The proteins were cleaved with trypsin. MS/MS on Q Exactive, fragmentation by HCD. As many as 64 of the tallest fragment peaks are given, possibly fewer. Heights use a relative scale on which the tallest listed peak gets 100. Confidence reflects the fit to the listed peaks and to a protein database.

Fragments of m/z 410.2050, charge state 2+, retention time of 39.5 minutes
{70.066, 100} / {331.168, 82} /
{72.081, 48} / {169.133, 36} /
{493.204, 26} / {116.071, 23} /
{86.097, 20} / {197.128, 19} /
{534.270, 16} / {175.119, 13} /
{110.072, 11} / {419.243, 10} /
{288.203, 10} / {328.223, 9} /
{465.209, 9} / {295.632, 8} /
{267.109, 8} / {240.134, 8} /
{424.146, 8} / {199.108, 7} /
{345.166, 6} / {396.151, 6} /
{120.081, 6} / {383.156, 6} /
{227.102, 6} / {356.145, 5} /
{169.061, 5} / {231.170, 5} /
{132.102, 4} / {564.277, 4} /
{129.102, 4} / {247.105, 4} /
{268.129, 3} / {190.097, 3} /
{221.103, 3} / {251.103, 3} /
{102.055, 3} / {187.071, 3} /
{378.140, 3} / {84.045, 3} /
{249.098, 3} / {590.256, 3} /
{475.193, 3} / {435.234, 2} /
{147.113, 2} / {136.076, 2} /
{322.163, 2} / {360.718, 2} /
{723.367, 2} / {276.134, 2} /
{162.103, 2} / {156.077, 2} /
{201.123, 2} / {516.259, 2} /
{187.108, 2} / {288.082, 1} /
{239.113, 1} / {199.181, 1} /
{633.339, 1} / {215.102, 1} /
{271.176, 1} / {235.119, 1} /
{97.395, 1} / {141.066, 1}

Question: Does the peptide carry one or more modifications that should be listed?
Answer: Modifications to report: none.

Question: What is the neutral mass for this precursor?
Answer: Subtract 1.00728 from the m/z and multiply the result by 2: 818.395 Da.

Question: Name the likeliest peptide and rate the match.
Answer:
* EGVDMLR	99%

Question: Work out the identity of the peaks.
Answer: 72.081 is imm(V) | 84.045 is imm(E-H2O) | 86.097 is imm(L/I) | 102.055 is a1 | 169.061 is b2-H2O | 175.119 is y1 | 187.071 is b2 | 268.129 is b3-H2O | 271.176 is y2-NH3 | 288.203 is y2 | 383.156 is b4-H2O | 419.243 is y3 | 516.259 is y4-H2O | 534.270 is y4 | 633.339 is y5